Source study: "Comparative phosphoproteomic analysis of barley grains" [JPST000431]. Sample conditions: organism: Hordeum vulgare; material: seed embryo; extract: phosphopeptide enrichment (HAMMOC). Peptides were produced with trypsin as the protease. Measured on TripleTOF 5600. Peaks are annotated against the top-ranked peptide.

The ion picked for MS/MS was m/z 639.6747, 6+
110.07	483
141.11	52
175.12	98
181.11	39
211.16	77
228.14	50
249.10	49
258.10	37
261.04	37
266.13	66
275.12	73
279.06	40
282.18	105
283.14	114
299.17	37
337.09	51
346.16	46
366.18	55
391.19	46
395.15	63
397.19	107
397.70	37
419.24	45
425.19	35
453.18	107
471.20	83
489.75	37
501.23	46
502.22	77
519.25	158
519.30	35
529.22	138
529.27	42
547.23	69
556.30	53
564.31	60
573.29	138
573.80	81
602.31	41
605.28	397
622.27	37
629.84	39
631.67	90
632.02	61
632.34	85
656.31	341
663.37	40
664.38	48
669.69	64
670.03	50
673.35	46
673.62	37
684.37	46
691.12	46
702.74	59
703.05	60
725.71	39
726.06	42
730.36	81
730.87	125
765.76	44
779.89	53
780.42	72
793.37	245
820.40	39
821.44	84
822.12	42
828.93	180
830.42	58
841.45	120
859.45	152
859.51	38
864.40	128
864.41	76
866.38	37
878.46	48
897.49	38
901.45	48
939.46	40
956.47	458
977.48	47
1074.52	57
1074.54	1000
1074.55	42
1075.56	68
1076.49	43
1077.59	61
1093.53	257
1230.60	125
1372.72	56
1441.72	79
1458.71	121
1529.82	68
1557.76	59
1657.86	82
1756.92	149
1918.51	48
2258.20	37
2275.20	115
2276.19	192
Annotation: y3+ 391.19; y4+ 519.25; y5+ 656.31; y6+ 793.37; y6++ 397.19; y7+ 864.41; y8+ 977.48; y9+ 1074.54; y10++ 573.29; y11++ 629.84; y12+ 1372.72; y15++ 821.44; y21+ 2276.19; b8+ 841.45; b9+ 956.47; b10+ 1093.53; b11+ 1230.60; b13+ 1458.71; b14+ 1557.76; b15++ 828.93; b16++ 878.46; b17+++ 631.67; b31++ 1657.86; y4-NH3+ 502.22; y21-H2O+ 2258.20; b9-NH3+ 939.46; b15-NH3++ 820.40; b21-H2O+ 2275.20; NL internal 228.14; HH internal 275.12; LAP internal 282.18; PAN internal 283.14; IAN internal 299.17; AHH internal 346.16; HLD internal 366.18; PLAH internal 419.24; PLAHH internal 556.30; imm H 110.07
First choice: RLIANASDDHHLDVVVHLVSTPANLAPLAHHQTDR [0.99]
Elemental formula: C166H266N54O51
Backbone bonds with an ion: 20 of 34
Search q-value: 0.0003
Observed mass: 3832.005 Da
Residues the ladder does not order: R1-D8, L12-D13, L18-S20, T21-A23, T33-R35